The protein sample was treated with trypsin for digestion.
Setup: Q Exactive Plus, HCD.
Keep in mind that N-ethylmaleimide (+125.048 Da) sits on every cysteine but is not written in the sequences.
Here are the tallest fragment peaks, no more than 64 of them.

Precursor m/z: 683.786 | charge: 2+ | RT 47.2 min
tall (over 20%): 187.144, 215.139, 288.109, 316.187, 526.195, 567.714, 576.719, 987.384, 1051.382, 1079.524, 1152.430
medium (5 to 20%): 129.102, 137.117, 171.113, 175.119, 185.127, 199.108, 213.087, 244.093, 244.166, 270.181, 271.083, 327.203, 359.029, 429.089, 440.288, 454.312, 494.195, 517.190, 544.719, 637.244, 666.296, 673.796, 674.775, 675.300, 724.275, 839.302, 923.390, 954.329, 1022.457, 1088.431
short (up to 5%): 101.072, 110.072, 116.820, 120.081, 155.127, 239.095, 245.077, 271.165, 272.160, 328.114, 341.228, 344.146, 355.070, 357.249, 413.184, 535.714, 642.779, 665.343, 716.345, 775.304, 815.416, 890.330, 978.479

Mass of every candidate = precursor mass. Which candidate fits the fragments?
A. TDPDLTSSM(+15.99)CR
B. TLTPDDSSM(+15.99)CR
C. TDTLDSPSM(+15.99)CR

TLTPDDSSM(+15.99)CR (B).

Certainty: confident, 99%
Peak assignments: {"b2": 215.14, "y8": 1051.38, "y8++": 526.20, "a2": 187.14, "y9++": 576.72, "b3": 316.19, "y8-CH4SO": 987.38, "y9": 1152.43, "y9-H2O++": 567.71, "y6": 839.30, "y7": 954.33, "precursor-H2O++": 674.78, "y5": 724.28, "y8-CH4SO++": 494.20, "y9-CH4SO++": 544.72, "y9-CH4SO": 1088.43, "int TP-CO": 171.11, "int PD": 213.09, "int TP": 199.11, "y1": 175.12, "y4": 637.24, "y8-H2O++": 517.19, "int PDD": 328.11, "y6-CH4SO": 775.30, "y7-CH4SO": 890.33}